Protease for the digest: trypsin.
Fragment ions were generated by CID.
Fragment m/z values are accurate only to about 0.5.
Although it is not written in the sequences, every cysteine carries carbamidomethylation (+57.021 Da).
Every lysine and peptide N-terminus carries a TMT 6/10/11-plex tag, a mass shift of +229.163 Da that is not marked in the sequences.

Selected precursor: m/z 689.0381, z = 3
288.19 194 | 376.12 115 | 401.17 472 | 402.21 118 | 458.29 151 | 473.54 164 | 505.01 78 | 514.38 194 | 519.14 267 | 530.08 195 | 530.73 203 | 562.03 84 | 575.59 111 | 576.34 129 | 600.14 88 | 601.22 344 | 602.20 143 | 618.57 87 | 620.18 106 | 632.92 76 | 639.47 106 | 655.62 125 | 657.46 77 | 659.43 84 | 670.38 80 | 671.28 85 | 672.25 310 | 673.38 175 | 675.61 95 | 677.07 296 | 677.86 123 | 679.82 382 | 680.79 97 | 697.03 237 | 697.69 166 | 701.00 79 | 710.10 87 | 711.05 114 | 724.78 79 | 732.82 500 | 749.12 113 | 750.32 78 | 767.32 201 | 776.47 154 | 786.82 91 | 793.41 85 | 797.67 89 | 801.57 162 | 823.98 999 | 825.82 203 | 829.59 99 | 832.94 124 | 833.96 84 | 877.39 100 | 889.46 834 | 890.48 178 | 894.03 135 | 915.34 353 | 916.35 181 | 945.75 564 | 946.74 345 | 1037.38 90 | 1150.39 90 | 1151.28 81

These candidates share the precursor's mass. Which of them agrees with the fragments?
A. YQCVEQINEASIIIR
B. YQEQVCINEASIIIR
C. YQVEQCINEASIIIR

Option C, YQVEQCINEASIIIR. Per candidate, the matched b and y ions number 10 for A, 11 for B and 13 for C.

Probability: 0.99
Fragment ions:
y2	288.19
y3	401.17
y4	514.38
y5	601.22
y6	672.25
y7	801.57
y8	915.34
y8²⁺	458.29
b3	620.18
b4	749.12
b5	877.39
b6	1037.38
b7	1150.39
b8²⁺	632.92
b10²⁺	732.82
b11²⁺	776.47
b12²⁺	832.94
b13²⁺	889.46
b14²⁺	945.75
b12-H2O²⁺	823.98
y3 isotope	402.21
y6 isotope	673.38
y8 isotope	916.35
b7 isotope	1151.28